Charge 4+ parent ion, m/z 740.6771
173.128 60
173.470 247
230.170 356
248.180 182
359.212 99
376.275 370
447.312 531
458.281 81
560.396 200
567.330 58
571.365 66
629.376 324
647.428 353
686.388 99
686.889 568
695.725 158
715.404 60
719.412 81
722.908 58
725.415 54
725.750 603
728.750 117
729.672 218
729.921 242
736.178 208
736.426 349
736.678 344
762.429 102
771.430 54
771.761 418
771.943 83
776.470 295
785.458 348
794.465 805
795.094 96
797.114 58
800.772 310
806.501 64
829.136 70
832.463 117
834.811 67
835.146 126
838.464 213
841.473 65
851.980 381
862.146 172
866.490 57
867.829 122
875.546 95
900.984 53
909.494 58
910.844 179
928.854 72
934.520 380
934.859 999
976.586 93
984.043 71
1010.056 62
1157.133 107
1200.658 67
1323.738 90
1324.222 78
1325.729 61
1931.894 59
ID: [TMT6plex]-EVLVDK[TMT6plex]DDGIREGVTVESLAK[TMT6plex] [99%]
Monoisotopic mass: 2958.6846 Da | Mass error: -1.8 ppm | Matched intensity: 73% | Bond coverage: 16 of 20 | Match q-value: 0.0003 | From protein: acetyl-CoA C-acyltransferase (CTHT_0042470, G0SAJ1) | Position in protein: 237-257 | Protein's organism: Chaetomium thermophilum | Precursor neutral mass: 2958.679 Da | Order not shown by the fragments: V4-D5, R11-V14
Ion assignments: 794.465 is y13²⁺, 725.750 is y16³⁺, 686.889 is b8²⁺, 447.312 is y2, 771.761 is b17³⁺, 851.980 is y14²⁺, 934.520 is b13-NH3²⁺, 376.275 is y1, 230.170 is tag ion, 647.428 is y4, 736.426 is prec-NH3⁴⁺, 785.458 is b5, 736.678 is prec-NH3⁴⁺+i, 629.376 is b7²⁺, 800.772 is b18³⁺, 776.470 is y5, 838.464 is b19³⁺, 736.178 is prec-H2O⁴⁺, 560.396 is y3, 862.146 is b20³⁺, 695.725 is b15³⁺, 835.146 is y19³⁺+i, 867.829 is y20³⁺, 728.750 is b16³⁺, 1157.133 is b17²⁺, 359.212 is b1, 875.546 is y6, 976.586 is y7, 771.943 is b10²⁺, 458.281 is b2, 984.043 is b14-NH3²⁺, 834.811 is y19³⁺, 1200.658 is b18²⁺, 571.365 is b3, 841.473 is b11-NH3²⁺, 715.404 is b9²⁺, 909.494 is y15²⁺, 797.114 is y18³⁺, 900.984 is y15-NH3²⁺

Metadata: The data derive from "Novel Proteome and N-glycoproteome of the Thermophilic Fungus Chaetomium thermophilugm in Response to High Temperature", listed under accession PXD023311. Taxon: Thermochaetoides thermophila. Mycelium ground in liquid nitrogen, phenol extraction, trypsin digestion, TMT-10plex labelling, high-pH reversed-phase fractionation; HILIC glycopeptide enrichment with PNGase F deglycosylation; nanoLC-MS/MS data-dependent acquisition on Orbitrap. Enzymatic digestion was performed using trypsin. Precursors were fragmented using HCD; instrument: Q Exactive Plus.